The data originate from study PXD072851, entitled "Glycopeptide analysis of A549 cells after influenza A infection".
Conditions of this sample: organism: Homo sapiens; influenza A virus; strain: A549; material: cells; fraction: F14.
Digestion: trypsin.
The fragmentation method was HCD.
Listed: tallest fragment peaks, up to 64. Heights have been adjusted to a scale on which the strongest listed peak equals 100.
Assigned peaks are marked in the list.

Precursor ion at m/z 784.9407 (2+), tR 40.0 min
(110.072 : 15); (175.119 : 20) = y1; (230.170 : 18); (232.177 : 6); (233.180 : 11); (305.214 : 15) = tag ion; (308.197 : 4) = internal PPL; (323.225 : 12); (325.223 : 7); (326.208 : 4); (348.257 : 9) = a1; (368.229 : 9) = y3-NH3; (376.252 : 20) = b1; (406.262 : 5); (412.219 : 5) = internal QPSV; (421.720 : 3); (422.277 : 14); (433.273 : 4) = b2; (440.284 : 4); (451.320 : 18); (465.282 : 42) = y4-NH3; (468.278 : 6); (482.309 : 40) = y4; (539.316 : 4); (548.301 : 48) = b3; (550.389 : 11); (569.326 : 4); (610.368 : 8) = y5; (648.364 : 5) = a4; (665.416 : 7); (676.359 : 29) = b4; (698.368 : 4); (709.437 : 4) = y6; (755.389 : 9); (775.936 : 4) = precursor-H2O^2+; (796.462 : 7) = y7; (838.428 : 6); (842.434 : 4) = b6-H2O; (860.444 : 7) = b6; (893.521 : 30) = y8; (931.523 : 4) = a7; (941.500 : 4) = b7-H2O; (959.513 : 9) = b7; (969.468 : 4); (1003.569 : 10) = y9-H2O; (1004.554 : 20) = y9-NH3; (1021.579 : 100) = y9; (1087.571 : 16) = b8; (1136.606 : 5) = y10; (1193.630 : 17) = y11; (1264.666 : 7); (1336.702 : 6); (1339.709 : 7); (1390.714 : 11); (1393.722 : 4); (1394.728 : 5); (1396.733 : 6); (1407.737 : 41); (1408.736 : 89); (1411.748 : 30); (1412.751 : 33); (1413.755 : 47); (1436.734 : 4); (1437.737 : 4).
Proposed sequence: [TMTpro]-AGDQPSVQPPLR 99%
Elemental formula: C62[13C]7H114N18[15N]2O21 | Monoisotopic mass: 1567.8643 Da | Matched intensity: 52% | Bond coverage: 9 of 11 | Species: Homo sapiens | Observed mass: 1567.867 Da | Peptide ends: one end was not made by the enzyme | Order taken from the database: P9-L11